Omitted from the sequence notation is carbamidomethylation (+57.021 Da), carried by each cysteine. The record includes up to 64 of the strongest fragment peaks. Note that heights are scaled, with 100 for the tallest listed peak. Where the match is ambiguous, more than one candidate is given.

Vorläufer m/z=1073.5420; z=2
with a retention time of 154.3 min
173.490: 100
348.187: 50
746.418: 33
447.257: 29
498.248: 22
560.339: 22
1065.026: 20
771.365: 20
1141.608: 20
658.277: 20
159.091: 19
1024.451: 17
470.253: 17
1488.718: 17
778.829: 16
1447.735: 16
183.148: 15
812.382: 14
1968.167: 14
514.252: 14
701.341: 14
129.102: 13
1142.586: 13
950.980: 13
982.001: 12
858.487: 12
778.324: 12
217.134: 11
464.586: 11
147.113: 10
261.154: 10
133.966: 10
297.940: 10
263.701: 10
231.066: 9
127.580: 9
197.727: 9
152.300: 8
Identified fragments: 147.113 (y1 +K), 261.154 (y2 +N), 348.187 (y3 +S), 447.257 (y4 +V), 560.339 (y5 +L), 746.418 (y6 +W), 498.248 (b4), 658.277 (b5 +C), 771.365 (b6 +L), 129.102 (y1-H2O), 470.253 (a4), 1065.026 (precursor-NH3²⁺), 159.091 (imm. W)
Peptide candidates: {"VFNHCLTGSGVIDWLVSNK": "99%"}
Formula: C96H148N26O28S
Calculated mass: 2145.0677 Da
Mass error: +0.8 ppm
Share of listed intensity explained: 41%
Bond coverage: 9 of 18
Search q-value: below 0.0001
From protein: Pleckstrin (Plek, Q9JHK5)
Neutral mass: 2145.069 Da
Order taken from the database: V1-H4, T7-D13

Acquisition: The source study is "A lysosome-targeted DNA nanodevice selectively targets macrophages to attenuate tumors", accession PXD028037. Sample: Mus musculus. The proteins underwent trypsin digestion. Data were collected with HCD fragmentation on Orbitrap Fusion Lumos.